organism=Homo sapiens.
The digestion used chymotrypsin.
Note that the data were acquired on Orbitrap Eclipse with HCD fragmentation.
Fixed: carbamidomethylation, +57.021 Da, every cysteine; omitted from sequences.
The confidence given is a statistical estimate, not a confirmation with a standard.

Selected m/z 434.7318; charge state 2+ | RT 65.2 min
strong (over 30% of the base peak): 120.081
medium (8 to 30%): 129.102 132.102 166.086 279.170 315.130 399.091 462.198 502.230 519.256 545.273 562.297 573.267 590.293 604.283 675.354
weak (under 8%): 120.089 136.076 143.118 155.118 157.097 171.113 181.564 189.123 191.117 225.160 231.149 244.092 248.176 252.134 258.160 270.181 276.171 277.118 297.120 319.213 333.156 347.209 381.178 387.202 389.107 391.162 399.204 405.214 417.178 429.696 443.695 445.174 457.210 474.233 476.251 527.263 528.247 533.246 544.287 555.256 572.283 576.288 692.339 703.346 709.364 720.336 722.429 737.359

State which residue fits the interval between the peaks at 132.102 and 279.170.
The residue mass of phenylalanine (F) is 147.068, which matches the gap of 147.068.

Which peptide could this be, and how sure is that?
KFENAFL [confident]

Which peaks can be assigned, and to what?
Imm-F: 120.081
y1: 132.102
int(EN): 244.092
a2: 248.176
b2-H2O: 258.160
b2: 276.171
int(FE): 277.118
y2: 279.170
int(ENA-H2O): 297.120
int(ENA): 315.130
int(NAF): 333.156
b3-H2O: 387.202
int(FEN): 391.162
b3: 405.214
int(FENA): 462.198
b4-NH3: 502.230
b4: 519.256
a5: 562.297
b5-H2O: 572.283
b5-NH3: 573.267
b5: 590.293
a6: 709.364
b6-NH3: 720.336
b6: 737.359

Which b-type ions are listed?
b2, b3, b4, b5 and b6.

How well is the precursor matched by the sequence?
That is an error of 0.0 ppm, since the calculated m/z is 434.7318.